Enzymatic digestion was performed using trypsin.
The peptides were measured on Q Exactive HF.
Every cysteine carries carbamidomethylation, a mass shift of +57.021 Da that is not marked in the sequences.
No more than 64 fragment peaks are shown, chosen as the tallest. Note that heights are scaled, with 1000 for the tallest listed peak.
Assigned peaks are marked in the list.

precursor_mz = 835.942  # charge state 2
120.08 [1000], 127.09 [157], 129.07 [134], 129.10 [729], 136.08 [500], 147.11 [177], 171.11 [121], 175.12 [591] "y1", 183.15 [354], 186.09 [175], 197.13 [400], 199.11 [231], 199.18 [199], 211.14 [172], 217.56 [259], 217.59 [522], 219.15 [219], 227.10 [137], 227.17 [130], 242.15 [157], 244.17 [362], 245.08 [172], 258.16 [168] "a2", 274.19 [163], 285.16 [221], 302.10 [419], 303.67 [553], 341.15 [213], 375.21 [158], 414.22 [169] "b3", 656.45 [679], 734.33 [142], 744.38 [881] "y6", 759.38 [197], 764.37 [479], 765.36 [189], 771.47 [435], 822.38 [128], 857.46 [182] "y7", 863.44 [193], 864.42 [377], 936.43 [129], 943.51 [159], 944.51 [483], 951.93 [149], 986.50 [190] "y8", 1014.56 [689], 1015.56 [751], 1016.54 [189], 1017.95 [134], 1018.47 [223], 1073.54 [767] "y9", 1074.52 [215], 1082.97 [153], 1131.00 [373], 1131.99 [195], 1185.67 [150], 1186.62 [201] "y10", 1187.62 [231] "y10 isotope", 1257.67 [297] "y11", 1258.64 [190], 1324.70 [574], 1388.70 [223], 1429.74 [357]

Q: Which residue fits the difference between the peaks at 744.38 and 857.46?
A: The step is 113.08; leucine or isoleucine (L/I) has residue mass 113.08 and matches it.

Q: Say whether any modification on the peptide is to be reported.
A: Nope.

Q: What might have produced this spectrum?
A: VWQALSEIPWGQTR
Confidence: 90%
Not ruled out: -

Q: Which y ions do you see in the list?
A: y1, y6, y7, y8, y9, y10 and y11.

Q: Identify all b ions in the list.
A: b3.

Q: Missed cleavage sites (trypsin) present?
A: It has none.

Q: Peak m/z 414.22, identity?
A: The signal at m/z 414.22 is annotated b3: the first 3 residues (VWQ), charge 1+.